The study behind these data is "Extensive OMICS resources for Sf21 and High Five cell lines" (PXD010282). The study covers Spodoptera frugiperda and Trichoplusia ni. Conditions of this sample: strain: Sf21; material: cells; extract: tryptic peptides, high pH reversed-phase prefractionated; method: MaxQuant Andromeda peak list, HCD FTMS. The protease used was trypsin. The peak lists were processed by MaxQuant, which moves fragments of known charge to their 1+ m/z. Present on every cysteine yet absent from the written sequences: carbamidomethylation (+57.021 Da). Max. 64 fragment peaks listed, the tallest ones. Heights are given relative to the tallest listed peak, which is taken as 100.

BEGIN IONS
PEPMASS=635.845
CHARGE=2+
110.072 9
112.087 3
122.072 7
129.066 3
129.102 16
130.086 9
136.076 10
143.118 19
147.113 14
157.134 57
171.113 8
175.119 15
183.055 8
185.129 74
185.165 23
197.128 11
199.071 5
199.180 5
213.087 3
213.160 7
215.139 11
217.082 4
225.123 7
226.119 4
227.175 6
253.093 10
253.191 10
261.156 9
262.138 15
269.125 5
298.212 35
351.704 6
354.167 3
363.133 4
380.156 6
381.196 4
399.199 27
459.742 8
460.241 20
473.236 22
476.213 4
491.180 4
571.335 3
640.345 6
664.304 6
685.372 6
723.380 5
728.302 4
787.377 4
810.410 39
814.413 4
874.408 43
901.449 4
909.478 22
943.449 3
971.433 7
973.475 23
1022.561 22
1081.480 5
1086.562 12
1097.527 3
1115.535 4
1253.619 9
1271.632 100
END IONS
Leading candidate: ALLVSM(+15.99)QLHDK
Certainty: near certain, 99%
Mods: oxidation on M6
Elemental formula: C55H95N15O17S
Monoisotopic mass: 1269.6751 Da
Explained intensity: 51%
Backbone bonds with an ion: 8 of 10
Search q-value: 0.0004
Fragment ions:
| m/z | ion |
|---|---|
| 147.113 | y1 |
| 262.138 | y2 |
| 399.199 | y3 |
| 640.345 | y5 |
| 787.377 | y6 |
| 874.408 | y7 |
| 973.475 | y8 |
| 1086.562 | y9 |
| 185.129 | b2 |
| 298.212 | b3 |
| 129.102 | y1-H2O |
| 130.086 | y1-NH3 |
| 723.380 | y6-CH4SO |
| 810.410 | y7-CH4SO |
| 909.478 | y8-CH4SO |
| 1022.561 | y9-CH4SO |
| 157.134 | a2 |
| 363.133 | internal SM(+15.99)Q |
| 110.072 | imm(H) |